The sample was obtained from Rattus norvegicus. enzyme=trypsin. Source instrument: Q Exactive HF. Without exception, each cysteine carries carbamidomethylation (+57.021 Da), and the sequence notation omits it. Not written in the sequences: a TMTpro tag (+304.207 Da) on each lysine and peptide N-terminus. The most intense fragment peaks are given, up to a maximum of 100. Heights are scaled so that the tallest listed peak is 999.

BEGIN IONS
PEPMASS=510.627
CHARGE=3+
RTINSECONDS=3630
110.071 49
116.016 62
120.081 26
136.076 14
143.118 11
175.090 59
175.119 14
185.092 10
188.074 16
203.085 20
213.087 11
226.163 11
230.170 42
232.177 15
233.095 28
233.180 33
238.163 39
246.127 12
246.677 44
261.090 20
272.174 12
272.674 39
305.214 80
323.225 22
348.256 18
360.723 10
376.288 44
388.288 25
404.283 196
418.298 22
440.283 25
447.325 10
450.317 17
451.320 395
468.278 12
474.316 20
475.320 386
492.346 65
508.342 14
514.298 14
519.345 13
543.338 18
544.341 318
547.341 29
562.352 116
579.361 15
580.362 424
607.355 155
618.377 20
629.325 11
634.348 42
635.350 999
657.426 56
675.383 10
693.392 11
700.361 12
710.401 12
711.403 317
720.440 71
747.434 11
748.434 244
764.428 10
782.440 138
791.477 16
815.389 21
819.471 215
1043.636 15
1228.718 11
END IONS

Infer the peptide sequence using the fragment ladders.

Precursor: m/z 510.627; charge: 3+; neutral mass: 1528.859 Da.

Starting from water plus a proton (19.018), the y series reads from the C-terminus:
y1 451.320: +432.302 = K(+304.21)
y2 580.362: +129.042 = E
y3 711.403: +131.041 = M
y4 782.440: +71.037 = A
What is left from the last y ion to MH+: 747.43 = a stretch that the mass alone does not identify

The b series goes from the N-terminus, and its starting value is a proton (1.007):
b1 404.283: +403.276 = V with the terminal +304.21
b2 475.320: +71.037 = A
b3 635.350: +160.030 = C(+57.02)
b4 748.434: +113.084 = L/I
b5 819.471: +71.037 = A
What remains between the final b ion and the whole peptide (MH+, less water)? 692.38 = a stretch that the mass alone does not identify

The peptide that matches is VACIAMEK, with a calculated mass of 1528.860 Da. The ladders do not distinguish L from I.

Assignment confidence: 0.99
Assignments:
internal AM-CO 175.09
internal AM 203.09
y_1²⁺ 226.16
internal ME-CO 233.10
internal ME 261.09
whole tag 305.21
a_1 376.29
b_1 404.28
a_2 447.33
y_1 451.32
b_2 475.32
y_2-H2O 562.35
y_2 580.36
a_3 607.36
b_3 635.35
y_3-H2O 693.39
y_3 711.40
a_4 720.44
b_4 748.43
y_4-H2O 764.43
y_4 782.44
a_5 791.48
b_5 819.47